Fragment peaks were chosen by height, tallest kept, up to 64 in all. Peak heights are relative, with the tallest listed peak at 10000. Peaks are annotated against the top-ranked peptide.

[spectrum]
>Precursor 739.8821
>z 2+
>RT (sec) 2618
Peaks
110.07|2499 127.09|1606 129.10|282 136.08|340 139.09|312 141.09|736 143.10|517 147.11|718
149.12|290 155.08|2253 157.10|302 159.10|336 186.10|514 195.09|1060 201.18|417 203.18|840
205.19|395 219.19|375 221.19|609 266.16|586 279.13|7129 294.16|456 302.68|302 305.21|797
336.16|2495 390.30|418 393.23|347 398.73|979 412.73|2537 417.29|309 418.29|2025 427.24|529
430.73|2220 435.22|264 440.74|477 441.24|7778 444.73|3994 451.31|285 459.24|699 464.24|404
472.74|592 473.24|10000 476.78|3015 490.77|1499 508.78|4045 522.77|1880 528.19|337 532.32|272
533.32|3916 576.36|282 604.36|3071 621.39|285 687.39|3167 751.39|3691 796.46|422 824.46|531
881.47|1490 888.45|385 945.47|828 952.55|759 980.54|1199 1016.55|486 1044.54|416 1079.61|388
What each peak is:
y2: 279.13
y3: 336.16
y4: 435.22
b1: 418.29
b2: 533.32
b3: 604.36
b4: 751.39
b5: 888.45
b5++: 444.73
b6: 945.47
b6++: 473.24
b7: 1044.54
b7++: 522.77
b4-CH4SO: 687.39
b5-CH4SO: 824.46
b6-CH4SO: 881.47
b7-CH4SO: 980.54
b8-CH4SO: 1079.61
a1: 390.30
a3: 576.36
a7: 1016.55
int. GP-CO: 127.09
int. GV-CO: 129.10
int. GP: 155.08
int. GV: 157.10
int. HG: 195.09
int. HGV: 294.16
imm H: 110.07
imm Y: 136.08
Call: [iTRAQ8plex]-IDAM[Oxidation]HGVVGPY, 99%
Mods: an iTRAQ 8-plex tag on the N-terminus and oxidation on M4 | Theoretical neutral mass: 1477.7542 Da | Error: -3.1 ppm | Bond coverage: 9 of 10 | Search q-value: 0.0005 | Neutral mass: 1477.750 Da

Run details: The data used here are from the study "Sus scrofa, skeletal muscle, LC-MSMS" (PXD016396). In terms of species, the sample is from Sus scrofa domesticus. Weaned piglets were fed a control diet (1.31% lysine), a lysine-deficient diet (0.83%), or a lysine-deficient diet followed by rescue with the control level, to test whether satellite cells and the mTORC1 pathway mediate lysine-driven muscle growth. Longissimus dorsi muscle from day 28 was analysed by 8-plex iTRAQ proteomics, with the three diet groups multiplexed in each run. Experimental condition: run type: fraction series; strain: Duroc x Landrace x Large White crossbred; material: longissimus dorsi skeletal muscle; multiplexed diets: control (1.31% lysine), lysine deficiency (0.83% lysine), lysine rescue, pooled reference; fraction: 12. For digestion, trypsin was used. Data were collected with HCD fragmentation on Orbitrap Fusion.